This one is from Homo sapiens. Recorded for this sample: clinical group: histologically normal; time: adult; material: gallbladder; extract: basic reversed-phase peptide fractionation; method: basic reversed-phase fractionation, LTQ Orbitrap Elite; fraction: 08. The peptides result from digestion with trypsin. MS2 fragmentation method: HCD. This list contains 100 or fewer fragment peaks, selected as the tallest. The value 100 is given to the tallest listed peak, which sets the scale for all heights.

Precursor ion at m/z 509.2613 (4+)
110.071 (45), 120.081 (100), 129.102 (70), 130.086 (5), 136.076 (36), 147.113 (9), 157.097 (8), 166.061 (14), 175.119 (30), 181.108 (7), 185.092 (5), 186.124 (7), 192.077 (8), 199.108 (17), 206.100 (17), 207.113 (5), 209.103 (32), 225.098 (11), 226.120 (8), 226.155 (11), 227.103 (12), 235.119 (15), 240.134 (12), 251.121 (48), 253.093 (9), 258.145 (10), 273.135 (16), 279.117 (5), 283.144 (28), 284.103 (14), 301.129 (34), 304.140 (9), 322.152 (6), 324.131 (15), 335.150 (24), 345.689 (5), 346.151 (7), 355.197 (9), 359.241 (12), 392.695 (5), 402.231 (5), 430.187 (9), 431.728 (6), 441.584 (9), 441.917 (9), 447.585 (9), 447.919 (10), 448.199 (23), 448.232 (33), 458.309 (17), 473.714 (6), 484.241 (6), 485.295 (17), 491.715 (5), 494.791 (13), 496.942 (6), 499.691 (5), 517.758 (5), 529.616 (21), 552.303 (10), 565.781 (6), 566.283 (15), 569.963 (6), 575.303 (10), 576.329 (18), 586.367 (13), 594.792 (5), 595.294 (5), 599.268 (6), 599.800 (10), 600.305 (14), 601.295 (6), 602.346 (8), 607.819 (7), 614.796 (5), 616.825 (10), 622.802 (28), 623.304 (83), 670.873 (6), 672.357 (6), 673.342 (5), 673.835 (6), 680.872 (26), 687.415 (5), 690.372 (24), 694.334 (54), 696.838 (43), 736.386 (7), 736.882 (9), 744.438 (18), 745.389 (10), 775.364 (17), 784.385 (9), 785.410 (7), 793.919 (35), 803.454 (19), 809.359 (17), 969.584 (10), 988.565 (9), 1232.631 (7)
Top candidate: FYHPEKEDGKLNKLC(+57.02)R
ID confidence: high
Molecular formula: C90H140N26O26S
Error: +0.4 ppm
Intensity explained: 40%
Source protein: Complement C3 (C3, P01024)
Position in protein: 1492-1507
Protein's organism: Homo sapiens
Measured neutral mass: 2033.016 Da
Order not shown by the fragments: F1-Y2, G9-K10
Matched peaks: 110.071 imm H; 120.081 imm F; 136.076 imm Y; 175.119 y1; 283.144 a2; 335.150 y2; 345.689 y5^2; 355.197 internal-PEK; 392.695 b6-H2O^2; 402.231 y6^2; 430.187 b3-H2O; 431.728 y14^4; 448.199 b3; 448.232 y3; 484.241 internal-PEKE; 494.791 y8^2; 529.616 y13^3; 552.303 y9^2; 575.303 y14^3; 576.329 y4; 599.268 internal-PEKED; 607.819 y10-H2O^2; 616.825 y10^2; 672.357 y11-NH3^2; 673.342 y5-NH3; 680.872 y11^2; 690.372 y5; 736.386 y12-H2O^2; 736.882 y12-NH3^2; 745.389 y12^2; 784.385 b6-H2O; 785.410 y13-NH3^2; 793.919 y13^2; 803.454 y6; 988.565 y8; 1232.631 y10